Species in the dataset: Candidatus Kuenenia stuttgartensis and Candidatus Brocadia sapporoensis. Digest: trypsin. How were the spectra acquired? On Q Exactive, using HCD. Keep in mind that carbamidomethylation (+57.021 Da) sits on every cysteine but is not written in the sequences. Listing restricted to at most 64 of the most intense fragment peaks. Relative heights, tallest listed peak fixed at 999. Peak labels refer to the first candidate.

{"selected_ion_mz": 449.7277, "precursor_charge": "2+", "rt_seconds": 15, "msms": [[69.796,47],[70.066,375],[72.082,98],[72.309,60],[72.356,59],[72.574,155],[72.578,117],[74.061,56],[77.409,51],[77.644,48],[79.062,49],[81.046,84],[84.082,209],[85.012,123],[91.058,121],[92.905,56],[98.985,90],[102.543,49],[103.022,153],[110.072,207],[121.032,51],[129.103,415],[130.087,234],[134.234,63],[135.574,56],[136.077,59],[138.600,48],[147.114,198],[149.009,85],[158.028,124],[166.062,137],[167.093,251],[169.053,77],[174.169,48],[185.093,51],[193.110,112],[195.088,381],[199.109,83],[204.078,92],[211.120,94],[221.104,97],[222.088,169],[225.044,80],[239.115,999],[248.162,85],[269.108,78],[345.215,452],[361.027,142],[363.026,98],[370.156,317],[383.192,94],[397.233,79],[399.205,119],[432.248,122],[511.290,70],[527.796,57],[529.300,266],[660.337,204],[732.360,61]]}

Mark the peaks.
147.114 y1 | 248.162 y2 | 345.215 y3 | 432.248 y4 | 529.300 y5 | 660.337 y6 | 399.205 y7^2 | 239.115 b2 | 370.156 b3 | 129.103 y1-H2O | 130.087 y1-NH3 | 511.290 y5-H2O | 221.104 b2-H2O | 74.061 a1 | 211.120 a2 | 185.093 PS internal | 199.109 PT internal | 269.108 HM internal | 383.192 PSPT internal | 70.066 Imm-P | 84.082 Imm-K-NH3 | 110.072 Imm-H

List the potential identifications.
THMPSPTK
Probability correct: 99%
Other candidates: none close

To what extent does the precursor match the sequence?
Error +3.3 ppm vs. calculated m/z 449.7262.

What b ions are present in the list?
b2 and b3.

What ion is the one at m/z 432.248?
The ion observed at m/z 432.248 is y4. It represents the last 4 residues (SPTK), charge 1+.

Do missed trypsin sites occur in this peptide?
Zero.